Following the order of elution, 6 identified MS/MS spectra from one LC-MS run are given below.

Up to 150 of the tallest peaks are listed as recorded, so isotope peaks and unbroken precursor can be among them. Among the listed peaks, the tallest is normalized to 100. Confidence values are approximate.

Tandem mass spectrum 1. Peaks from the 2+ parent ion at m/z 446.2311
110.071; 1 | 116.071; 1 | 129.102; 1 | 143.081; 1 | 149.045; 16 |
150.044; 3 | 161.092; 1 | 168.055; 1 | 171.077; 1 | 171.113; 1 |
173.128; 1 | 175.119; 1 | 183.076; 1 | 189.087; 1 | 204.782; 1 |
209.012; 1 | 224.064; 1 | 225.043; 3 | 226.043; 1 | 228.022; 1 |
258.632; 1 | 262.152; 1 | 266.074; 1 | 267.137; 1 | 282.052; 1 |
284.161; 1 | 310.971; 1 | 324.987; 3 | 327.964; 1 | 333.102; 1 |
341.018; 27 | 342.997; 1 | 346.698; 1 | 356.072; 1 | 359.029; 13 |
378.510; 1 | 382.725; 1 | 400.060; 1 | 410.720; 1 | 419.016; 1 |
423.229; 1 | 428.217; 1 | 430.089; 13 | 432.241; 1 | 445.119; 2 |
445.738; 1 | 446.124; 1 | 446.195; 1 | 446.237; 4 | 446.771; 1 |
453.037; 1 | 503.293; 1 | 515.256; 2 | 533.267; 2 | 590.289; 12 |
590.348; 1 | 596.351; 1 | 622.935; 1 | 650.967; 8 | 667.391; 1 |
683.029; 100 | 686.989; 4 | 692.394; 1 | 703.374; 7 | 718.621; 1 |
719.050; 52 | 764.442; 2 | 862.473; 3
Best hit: STIGSPSSR (prob. 90%)
Monoisotopic mass: 890.4458 Da
Explained intensity: 10%
Protein's organism: Homo sapiens
Assignments:
161.092  a2
171.077  b2-H2O
175.119  y1
189.087  b2
262.152  y2
267.137  y5^2
284.161  b3-H2O
428.217  b5-H2O
515.256  y5-H2O
533.267  y5
590.289  y6
703.374  y7

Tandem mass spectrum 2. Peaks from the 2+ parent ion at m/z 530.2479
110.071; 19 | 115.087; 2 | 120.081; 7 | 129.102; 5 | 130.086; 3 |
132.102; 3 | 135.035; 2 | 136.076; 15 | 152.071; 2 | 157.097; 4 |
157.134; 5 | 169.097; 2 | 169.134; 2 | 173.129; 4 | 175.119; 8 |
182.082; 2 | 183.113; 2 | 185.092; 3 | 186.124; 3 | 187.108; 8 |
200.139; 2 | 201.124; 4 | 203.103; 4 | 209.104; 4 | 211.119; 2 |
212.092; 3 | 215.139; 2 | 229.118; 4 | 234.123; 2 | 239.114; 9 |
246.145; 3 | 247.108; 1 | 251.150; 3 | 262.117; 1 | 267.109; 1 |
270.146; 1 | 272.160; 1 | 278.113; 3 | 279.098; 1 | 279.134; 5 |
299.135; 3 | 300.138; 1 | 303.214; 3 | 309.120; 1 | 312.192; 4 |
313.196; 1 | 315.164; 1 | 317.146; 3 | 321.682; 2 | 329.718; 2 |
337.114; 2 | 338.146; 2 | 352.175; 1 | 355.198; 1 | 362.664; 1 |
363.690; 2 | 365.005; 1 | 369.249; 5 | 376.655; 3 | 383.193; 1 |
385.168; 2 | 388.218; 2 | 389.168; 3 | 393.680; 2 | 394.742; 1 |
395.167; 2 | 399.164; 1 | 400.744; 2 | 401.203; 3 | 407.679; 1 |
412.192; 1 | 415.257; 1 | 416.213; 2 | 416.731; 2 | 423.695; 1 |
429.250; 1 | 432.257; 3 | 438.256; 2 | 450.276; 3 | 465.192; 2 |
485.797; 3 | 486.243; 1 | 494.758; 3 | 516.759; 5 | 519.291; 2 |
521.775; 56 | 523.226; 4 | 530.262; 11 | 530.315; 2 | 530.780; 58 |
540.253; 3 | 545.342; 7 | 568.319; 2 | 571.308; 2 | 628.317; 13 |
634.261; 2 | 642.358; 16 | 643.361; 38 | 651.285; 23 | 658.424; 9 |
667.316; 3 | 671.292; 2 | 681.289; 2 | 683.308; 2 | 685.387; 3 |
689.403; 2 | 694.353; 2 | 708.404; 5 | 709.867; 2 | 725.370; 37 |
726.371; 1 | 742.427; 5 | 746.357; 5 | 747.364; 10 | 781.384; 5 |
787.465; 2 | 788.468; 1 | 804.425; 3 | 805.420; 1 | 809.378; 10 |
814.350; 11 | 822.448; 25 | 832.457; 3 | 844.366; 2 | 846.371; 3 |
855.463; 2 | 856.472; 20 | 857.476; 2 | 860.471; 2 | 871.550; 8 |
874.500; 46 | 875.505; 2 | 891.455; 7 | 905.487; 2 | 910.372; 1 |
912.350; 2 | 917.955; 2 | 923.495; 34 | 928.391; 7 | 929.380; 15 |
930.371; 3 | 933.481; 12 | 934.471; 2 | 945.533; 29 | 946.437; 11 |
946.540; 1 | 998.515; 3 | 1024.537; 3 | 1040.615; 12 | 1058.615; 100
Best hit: AHEGQQYNI (prob. 90%)
Monoisotopic mass: 1058.4781 Da
Explained intensity: 10%
Protein's organism: Homo sapiens
Assignments:
110.071  immonium H
132.102  y1
136.076  immonium Y
209.104  b2
229.118  y2-NH3
246.145  y2
262.117  b5^2
338.146  b3
395.167  b4
399.164  b7-NH3^2
407.679  b7^2
523.226  b5
634.261  b6-NH3
651.285  b6
814.350  b7
928.391  b8

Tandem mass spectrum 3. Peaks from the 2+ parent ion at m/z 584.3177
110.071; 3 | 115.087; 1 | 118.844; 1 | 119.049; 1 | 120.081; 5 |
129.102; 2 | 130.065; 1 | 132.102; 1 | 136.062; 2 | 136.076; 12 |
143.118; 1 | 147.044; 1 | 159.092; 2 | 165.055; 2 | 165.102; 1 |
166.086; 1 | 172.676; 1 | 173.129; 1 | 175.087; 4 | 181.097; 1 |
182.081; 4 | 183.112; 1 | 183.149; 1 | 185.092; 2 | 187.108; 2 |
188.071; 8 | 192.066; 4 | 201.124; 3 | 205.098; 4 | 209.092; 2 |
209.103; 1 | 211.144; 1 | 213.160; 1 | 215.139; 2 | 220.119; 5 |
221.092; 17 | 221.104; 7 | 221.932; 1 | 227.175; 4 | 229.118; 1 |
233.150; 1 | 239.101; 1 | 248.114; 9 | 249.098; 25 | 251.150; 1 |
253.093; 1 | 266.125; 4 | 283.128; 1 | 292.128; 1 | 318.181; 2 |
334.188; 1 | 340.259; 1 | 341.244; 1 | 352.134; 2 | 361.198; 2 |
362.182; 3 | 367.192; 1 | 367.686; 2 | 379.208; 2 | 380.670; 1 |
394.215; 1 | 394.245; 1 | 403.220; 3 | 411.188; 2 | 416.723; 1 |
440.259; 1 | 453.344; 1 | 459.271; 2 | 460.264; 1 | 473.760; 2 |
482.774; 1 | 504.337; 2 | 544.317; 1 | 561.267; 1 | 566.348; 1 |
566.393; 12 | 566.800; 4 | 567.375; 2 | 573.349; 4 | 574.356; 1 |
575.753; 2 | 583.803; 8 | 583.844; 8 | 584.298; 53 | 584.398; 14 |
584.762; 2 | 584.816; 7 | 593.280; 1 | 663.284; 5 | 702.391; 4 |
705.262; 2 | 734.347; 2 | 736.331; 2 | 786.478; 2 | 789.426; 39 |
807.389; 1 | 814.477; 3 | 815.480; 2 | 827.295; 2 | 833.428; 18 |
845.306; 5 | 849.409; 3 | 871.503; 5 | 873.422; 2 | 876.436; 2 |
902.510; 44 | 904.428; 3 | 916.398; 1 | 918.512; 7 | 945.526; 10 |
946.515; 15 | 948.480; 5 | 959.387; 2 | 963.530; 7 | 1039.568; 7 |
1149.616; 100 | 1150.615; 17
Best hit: QHISERVLW (prob. 99%)
Monoisotopic mass: 1166.6196 Da
Explained intensity: 35%
Protein's organism: Homo sapiens
Assignments:
110.071  immonium H
159.092  immonium W
173.129  internal IS-CO
183.112  internal IS-H2O
201.124  internal IS
205.098  y1
213.160  internal VL
248.114  b2-H2O
249.098  b2-NH3
251.150  internal HI
266.125  b2
318.181  y2
361.198  b3-H2O
362.182  b3-NH3
367.192  b6-H2O^2
367.686  b6-NH3^2
379.208  b3
416.723  b7-H2O^2
473.760  b8-NH3^2
573.349  y4
574.356  y4 13C
702.391  y5
734.347  b6-NH3
789.426  y6
833.428  b7-NH3
902.510  y7
945.526  b8-H2O
946.515  b8-NH3
963.530  b8
1039.568  y8

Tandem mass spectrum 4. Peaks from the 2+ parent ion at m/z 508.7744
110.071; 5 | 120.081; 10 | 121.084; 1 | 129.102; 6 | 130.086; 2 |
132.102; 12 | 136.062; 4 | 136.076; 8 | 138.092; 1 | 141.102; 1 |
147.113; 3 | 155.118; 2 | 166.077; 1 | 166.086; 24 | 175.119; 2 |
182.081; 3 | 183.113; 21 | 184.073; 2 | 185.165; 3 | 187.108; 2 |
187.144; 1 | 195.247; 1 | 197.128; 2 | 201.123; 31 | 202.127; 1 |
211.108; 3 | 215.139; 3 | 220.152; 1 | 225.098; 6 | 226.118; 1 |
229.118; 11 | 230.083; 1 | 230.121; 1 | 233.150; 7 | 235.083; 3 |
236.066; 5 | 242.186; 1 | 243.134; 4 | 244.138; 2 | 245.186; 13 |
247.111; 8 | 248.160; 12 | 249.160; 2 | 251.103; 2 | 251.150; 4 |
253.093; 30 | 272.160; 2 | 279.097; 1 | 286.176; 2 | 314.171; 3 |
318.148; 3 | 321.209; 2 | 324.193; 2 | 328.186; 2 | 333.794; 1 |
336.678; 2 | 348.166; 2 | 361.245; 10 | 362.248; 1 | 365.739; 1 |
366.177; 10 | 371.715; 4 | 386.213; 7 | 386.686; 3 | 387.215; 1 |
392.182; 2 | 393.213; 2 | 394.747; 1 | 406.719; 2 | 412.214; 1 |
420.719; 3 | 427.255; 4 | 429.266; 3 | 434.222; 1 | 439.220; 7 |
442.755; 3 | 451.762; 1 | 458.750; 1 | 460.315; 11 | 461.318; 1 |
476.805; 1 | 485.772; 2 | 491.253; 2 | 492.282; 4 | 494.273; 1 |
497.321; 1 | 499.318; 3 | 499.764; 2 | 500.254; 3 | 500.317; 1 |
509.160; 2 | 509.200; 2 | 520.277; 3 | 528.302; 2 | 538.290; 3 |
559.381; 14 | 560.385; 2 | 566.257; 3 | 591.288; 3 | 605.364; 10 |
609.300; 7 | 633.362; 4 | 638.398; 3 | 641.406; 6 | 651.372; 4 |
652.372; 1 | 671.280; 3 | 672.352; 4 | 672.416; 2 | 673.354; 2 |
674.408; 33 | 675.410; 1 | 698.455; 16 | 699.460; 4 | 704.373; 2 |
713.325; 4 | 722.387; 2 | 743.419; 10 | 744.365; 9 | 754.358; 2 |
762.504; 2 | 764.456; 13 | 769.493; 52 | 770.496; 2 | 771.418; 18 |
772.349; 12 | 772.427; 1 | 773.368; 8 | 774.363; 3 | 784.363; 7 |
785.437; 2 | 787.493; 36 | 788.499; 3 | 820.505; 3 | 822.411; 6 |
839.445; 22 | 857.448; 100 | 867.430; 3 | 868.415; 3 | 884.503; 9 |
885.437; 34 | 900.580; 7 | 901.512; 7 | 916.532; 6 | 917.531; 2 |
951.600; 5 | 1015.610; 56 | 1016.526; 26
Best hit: DHLKDYLI (prob. 99%)
Monoisotopic mass: 1015.5338 Da
Explained intensity: 15%
Protein's organism: Homo sapiens
Assignments:
110.071  immonium H
132.102  y1
136.076  immonium Y
225.098  a2
235.083  b2-H2O
245.186  y2
253.093  b2
348.166  b3-H2O
366.177  b3
386.686  b6^2
392.182  internal DYL
434.222  b7-H2O^2
494.273  b4
499.764  p-H2O^2
520.277  internal LKDY
591.288  b5-H2O
609.300  b5
633.362  y5-H2O
651.372  y5
652.372  y5 13C
754.358  b6-H2O
764.456  y6
867.430  b7-H2O
868.415  b7-NH3
901.512  y7

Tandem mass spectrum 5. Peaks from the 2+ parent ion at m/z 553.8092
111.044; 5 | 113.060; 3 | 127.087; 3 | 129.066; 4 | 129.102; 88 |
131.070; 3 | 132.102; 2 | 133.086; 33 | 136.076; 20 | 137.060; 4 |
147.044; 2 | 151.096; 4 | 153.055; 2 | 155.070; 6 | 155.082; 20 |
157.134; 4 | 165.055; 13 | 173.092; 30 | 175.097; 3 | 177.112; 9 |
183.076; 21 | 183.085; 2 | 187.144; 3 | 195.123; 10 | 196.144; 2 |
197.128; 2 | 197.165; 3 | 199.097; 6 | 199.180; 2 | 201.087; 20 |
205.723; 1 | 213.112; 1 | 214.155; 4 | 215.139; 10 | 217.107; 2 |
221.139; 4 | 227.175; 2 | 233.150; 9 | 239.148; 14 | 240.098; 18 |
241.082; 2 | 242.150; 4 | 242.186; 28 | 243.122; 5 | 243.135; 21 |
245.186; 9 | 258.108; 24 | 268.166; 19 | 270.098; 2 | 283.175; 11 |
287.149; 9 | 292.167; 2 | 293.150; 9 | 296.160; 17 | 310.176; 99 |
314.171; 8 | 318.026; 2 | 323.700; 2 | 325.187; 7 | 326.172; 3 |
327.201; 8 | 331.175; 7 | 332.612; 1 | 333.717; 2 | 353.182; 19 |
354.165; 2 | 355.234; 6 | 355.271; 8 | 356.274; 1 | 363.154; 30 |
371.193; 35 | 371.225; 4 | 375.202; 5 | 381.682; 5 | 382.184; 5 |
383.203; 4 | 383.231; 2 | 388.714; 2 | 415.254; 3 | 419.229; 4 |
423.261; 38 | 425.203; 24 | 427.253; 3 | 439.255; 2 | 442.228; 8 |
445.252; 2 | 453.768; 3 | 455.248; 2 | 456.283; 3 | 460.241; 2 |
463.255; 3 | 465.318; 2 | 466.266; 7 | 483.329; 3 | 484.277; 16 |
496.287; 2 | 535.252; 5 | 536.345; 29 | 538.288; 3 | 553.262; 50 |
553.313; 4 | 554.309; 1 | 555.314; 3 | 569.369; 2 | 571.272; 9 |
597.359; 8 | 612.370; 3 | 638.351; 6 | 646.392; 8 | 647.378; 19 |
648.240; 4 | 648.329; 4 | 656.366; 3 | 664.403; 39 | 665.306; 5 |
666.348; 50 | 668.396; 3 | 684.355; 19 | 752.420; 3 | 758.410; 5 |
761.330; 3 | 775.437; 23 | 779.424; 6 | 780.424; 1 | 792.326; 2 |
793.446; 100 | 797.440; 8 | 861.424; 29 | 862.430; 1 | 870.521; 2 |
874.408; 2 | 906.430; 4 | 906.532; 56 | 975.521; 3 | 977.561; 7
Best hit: EAIEQILKY (prob. 99%)
Monoisotopic mass: 1105.6019 Da
Explained intensity: 59%
Protein's organism: Homo sapiens
Assignments:
136.076  immonium Y
173.092  a2
183.076  b2-H2O
199.180  internal IL-CO
201.087  b2
214.155  internal QI-CO
215.139  internal IE-CO
227.175  internal IL
240.098  internal EQ-H2O
242.150  internal QI
242.186  internal LK
243.135  internal IE
258.108  internal EQ
292.167  y2-H2O
293.150  y2-NH3
296.160  b3-H2O
310.176  y2
314.171  b3
353.182  internal IEQ-H2O
355.234  internal QIL
355.271  internal ILK
356.274  internal ILK 13C
371.193  internal IEQ
388.714  y6-NH3^2
423.261  y3
425.203  b4-H2O
442.228  internal AIEQ
445.252  y7-NH3^2
453.768  y7^2
483.329  internal QILK
484.277  internal IEQI
536.345  y4
571.272  b5
647.378  y5-NH3
656.366  a6
664.403  y5
666.348  b6-H2O
684.355  b6
775.437  y6-H2O
779.424  b7-H2O
780.424  b7-H2O 13C
793.446  y6
797.440  b7
906.532  y7
977.561  y8

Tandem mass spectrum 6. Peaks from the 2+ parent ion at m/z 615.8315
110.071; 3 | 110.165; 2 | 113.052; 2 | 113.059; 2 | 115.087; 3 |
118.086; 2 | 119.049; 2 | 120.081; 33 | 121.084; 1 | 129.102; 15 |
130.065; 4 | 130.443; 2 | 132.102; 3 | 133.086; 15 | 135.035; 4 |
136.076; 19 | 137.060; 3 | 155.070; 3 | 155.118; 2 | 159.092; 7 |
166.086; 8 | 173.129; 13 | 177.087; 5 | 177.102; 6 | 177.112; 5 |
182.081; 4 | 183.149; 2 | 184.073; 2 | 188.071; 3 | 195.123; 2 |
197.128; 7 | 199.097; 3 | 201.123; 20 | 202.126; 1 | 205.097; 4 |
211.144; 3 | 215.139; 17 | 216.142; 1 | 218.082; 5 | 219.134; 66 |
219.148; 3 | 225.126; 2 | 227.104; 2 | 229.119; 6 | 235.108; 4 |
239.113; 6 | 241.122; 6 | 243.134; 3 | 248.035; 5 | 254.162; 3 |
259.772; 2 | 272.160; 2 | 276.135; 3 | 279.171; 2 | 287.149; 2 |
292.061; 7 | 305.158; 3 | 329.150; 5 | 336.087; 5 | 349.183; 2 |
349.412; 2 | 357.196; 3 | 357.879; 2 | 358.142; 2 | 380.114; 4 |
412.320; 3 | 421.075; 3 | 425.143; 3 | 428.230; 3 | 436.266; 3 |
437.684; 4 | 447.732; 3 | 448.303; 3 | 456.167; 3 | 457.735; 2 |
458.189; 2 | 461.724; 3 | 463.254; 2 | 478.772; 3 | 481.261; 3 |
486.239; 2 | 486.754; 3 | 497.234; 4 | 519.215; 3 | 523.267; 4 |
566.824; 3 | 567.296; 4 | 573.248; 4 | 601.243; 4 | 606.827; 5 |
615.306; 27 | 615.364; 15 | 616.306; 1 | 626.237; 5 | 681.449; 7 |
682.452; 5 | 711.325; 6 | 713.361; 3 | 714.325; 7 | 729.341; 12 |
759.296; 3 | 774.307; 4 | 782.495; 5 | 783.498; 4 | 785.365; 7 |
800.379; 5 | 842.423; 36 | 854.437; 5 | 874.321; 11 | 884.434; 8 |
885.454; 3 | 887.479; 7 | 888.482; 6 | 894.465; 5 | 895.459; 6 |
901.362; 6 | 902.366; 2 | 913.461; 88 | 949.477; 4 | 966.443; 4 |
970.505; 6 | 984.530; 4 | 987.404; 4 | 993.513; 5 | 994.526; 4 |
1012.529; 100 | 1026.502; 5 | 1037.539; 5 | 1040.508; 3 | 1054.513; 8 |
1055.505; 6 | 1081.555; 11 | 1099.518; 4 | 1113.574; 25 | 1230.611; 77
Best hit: KPMEGWIAVTV (prob. 99%)
Monoisotopic mass: 1229.6478 Da
Explained intensity: 38%
Protein's organism: Homo sapiens
Assignments:
118.086  y1
159.092  immonium W
201.123  y2-H2O
202.126  y2-H2O 13C
219.134  y2
272.160  internal AVT
357.196  b3
358.142  internal PME
428.230  internal GWIA
486.239  b4
601.243  internal PMEGW
606.827  p-H2O^2
711.325  b6-H2O
714.325  internal PMEGWI
729.341  b6
842.423  b7
913.461  b8
984.530  a9
1012.529  b9
1113.574  b10

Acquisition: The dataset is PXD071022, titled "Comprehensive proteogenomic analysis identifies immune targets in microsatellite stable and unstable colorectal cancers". The sample was obtained from Homo sapiens. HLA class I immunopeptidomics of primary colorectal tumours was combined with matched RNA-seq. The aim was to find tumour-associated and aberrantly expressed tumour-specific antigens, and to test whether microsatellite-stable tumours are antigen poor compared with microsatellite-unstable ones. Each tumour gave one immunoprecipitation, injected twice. Conditions of this sample: material: primary tumor tissue (colon); clinical group: colorectal adenocarcinoma; extract: HLA class I peptides (W6/32 immunoprecipitation). There was no protease digestion in this experiment. Run on Orbitrap Ascend.